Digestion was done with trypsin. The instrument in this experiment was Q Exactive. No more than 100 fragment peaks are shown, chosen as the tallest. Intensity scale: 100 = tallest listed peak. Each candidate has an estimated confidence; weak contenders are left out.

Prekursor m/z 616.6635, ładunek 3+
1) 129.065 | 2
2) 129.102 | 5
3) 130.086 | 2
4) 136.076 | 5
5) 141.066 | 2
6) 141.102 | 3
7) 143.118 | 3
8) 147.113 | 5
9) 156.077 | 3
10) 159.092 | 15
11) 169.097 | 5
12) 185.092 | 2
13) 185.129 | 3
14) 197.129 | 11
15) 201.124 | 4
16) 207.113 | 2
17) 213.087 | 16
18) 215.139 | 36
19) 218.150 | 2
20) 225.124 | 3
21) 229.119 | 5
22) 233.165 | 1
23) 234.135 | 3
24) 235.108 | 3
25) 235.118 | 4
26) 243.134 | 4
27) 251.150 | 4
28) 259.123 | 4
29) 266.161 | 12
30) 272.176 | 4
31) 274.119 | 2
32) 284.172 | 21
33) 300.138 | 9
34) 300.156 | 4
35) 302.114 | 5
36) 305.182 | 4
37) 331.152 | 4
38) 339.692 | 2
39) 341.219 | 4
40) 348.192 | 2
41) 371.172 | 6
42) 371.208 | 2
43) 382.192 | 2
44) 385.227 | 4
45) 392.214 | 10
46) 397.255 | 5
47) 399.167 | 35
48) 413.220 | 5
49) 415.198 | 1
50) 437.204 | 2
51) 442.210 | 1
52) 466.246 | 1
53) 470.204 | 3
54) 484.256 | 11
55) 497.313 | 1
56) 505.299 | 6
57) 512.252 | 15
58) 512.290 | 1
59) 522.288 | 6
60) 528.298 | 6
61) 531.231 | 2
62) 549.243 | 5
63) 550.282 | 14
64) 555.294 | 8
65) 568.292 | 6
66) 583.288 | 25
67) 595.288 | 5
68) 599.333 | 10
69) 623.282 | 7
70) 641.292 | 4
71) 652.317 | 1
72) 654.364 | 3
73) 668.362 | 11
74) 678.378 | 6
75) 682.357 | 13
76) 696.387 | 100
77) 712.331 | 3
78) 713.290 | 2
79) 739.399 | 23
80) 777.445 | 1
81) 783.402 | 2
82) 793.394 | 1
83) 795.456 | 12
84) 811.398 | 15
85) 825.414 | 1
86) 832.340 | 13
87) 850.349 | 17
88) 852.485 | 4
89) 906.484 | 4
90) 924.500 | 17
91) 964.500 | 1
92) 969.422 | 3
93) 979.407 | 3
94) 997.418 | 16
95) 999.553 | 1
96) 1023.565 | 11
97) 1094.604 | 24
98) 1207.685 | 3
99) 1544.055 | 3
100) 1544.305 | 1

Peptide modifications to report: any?
None.

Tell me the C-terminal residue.
It is lysine (K).

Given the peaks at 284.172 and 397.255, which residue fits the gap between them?
The match is leucine or isoleucine (L/I): gap 113.083, residue mass 113.084.

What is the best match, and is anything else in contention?
1. ELPDWIAVEVPAMIHK (very strong)

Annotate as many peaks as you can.
* 129.102 = y1-H2O
* 130.086 = y1-NH3
* 147.113 = y1
* 159.092 = W immonium
* 215.139 = a2
* 225.124 = b2-H2O
* 243.134 = b2
* 266.161 = y2-H2O
* 284.172 = y2
* 300.138 = int PAM
* 300.156 = int AVE
* 371.208 = int WIA
* 382.192 = int MIH
* 397.255 = y3
* 399.167 = int PDW
* 413.220 = int PAMI
* 415.198 = int DWI
* 437.204 = b4-H2O
* 512.252 = int LPDW
* 512.290 = y9²⁺
* 528.298 = y4
* 550.282 = int PAMIH
* 583.288 = int PDWIA
* 599.333 = y5
* 623.282 = b5-H2O
* 641.292 = b5
* 682.357 = int PDWIAV
* 696.387 = y6
* 795.456 = y7
* 825.414 = b7
* 1023.565 = y9
* 1094.604 = y10
* 1207.685 = y11
Probably mixed in: HPNEAWDFIAYISSAK (3+), giving y2 218.150, b2 235.118, y3 305.182, y4 392.214, y5 505.299, b5 549.243, y6 668.362, y7 739.399, b7 850.349, y8 852.485, b8 997.418, y9 999.553